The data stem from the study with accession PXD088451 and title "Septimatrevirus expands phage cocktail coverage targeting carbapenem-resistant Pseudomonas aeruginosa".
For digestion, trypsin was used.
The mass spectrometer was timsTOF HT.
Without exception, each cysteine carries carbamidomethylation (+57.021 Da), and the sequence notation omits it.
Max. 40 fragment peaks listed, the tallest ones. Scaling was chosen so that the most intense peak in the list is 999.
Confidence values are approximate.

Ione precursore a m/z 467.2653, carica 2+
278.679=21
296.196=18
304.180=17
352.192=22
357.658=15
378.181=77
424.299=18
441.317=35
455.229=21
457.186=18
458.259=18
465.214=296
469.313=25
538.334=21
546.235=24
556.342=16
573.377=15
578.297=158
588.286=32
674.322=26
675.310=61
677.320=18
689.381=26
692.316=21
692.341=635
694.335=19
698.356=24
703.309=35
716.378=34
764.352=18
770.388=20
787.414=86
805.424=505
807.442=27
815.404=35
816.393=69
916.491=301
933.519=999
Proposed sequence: KLNISCAK, high
PTMs: only the fixed ones | Molecular formula: C39H72N12O12S | Theoretical neutral mass: 932.5113 Da | Precursor error: +5.0 ppm | Intensity explained: 79% | Cleavages seen: 7 of 7 | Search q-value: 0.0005 | From protein: Virion protein (A0A6M4B745) | Neutral mass: 932.516 Da | Residues the ladder does not order: none
Peak assignments:
378.181: y(3)
465.214: y(4)
578.297: y(5)
692.341: y(6)
805.424: y(7)
469.313: b(4)
556.342: b(5)
278.679: b(5) 2+
716.378: b(6)
787.414: b(7)
675.310: y(6)-NH3
538.334: b(5)-H2O
770.388: b(7)-NH3
441.317: a(4)
458.259: precursor-H2O 2+
933.519: precursor